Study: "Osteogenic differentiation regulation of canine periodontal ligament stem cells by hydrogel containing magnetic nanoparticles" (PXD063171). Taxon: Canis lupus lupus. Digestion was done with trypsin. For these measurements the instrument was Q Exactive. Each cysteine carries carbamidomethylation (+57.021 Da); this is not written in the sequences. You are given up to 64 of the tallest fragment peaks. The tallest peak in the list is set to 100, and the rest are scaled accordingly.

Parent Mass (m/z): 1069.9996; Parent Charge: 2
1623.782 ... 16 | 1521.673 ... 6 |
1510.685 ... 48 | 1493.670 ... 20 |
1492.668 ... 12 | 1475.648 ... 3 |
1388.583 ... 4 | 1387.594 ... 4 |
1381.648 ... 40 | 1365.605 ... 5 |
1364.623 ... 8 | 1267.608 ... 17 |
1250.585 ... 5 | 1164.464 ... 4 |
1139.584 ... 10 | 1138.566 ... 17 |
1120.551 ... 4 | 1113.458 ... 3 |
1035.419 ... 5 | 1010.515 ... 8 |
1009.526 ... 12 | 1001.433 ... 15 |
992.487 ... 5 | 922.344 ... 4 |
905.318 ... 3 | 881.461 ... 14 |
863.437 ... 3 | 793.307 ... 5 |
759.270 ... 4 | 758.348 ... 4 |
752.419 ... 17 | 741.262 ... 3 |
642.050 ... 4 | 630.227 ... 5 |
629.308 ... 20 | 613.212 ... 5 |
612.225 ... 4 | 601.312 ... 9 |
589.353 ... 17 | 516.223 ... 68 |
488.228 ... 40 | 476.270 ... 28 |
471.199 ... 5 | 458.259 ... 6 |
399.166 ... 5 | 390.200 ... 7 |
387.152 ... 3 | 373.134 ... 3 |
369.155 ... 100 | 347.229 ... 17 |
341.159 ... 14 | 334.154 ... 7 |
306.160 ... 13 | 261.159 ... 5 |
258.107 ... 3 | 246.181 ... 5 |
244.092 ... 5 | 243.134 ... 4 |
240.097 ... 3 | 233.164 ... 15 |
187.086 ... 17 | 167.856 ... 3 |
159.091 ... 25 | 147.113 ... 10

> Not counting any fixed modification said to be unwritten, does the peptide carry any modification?
Yes, list cyclisation to pyroglutamate on the N-terminus.

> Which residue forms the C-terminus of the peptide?
Lysine [K].

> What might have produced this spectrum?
{"(-17.03)-QAWFIENEEQEYIETVK": 0.99}

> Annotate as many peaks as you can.
369.155 (b3), 516.223 (b4), 1510.685 (y12), 488.228 (a4), 1381.648 (y11), 476.270 (y4), 159.091 (immonium W), 629.308 (b5), 1493.670 (y12-NH3), 589.353 (y5), 1138.566 (y9), 752.419 (y6), 347.229 (y3), 1267.608 (y10), 1623.782 (y13), 233.164 (FI-CO internal), 1001.433 (b8), 881.461 (y7), 341.159 (a3), 306.160 (WF-CO internal), 1009.526 (y8), 1492.668 (y12-H2O), 147.113 (y1), 601.312 (a5), 1364.623 (y11-NH3), 334.154 (WF internal), 390.200 (FIE internal), 458.259 (y4-H2O), 1250.585 (y10-NH3), 261.159 (FI internal), 246.181 (y2), 992.487 (y8-NH3), 244.092 (EN internal), 1120.551 (y9-H2O), 758.348 (b6), 243.134 (IE internal), 1387.594 (b11), 373.134 (ENE internal), 387.152 (EEQ internal), 1113.458 (b9-NH3), 258.107 (EQ internal), 240.097 (EQ-H2O internal)

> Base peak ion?
Peak m/z 369.155 -> b3: the first 3 residues (QAW), charge 1+.

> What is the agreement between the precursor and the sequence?
Expected m/z 1069.9995; deviation +0.1 ppm.